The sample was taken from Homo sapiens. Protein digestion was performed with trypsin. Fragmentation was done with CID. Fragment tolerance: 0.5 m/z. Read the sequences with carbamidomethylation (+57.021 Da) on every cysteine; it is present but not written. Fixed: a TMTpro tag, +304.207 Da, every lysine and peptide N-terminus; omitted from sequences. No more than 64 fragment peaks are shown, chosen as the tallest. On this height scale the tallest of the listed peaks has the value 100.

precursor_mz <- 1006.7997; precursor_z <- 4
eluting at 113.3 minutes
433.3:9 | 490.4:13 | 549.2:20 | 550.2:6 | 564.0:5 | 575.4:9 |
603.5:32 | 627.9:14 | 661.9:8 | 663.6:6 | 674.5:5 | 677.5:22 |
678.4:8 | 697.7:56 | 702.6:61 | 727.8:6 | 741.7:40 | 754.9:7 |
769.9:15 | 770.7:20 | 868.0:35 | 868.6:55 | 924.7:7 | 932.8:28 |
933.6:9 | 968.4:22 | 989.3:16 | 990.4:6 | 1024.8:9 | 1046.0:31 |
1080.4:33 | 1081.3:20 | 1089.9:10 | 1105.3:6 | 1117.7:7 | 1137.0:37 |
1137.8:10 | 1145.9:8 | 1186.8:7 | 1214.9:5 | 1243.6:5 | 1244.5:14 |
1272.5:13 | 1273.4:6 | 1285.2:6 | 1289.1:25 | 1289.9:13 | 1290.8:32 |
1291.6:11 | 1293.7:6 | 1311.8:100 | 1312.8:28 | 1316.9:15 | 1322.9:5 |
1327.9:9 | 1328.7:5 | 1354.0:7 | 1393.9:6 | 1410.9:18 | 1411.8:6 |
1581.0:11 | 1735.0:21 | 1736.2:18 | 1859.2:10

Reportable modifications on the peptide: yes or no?
None to report.

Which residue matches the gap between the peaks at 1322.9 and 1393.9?
The gap equals 71.0 and corresponds to alanine (A), which has a residue mass of 71.0.

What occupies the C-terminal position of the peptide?
That is arginine (R).

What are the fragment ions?
549.2  y_4
1322.9  y_8
661.9  y_8²⁺
1393.9  y_9
697.7  y_9²⁺
754.9  y_10²⁺
924.7  y_13²⁺
968.4  y_14²⁺
1024.8  y_15²⁺
1243.6  y_19²⁺
1272.5  y_20²⁺
868.6  b_2
564.0  b_4²⁺
627.9  b_5²⁺
1354.0  b_6
741.7  b_7²⁺
769.9  b_8²⁺
932.8  b_11²⁺
989.3  b_12²⁺
1046.0  b_13²⁺
677.5  b_6²⁺ or y_15-H2O³⁺
868.0  b_10²⁺ or y_12²⁺
1137.0  b_15-H2O²⁺ or y_17-H2O²⁺
1735.0  b_10 or y_12
550.2  y_4 isotope

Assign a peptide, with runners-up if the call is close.
* MKEEQVQGPVELLSIPEDAPEKDWTSR (0.99)

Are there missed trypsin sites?
The peptide has 2, after K2 and K22.

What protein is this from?
ESF1 homolog (ESF1, Q9H501), residues 394 to 420.

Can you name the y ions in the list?
y4, y8, y9, y10, y13, y14, y15, y19 and y20.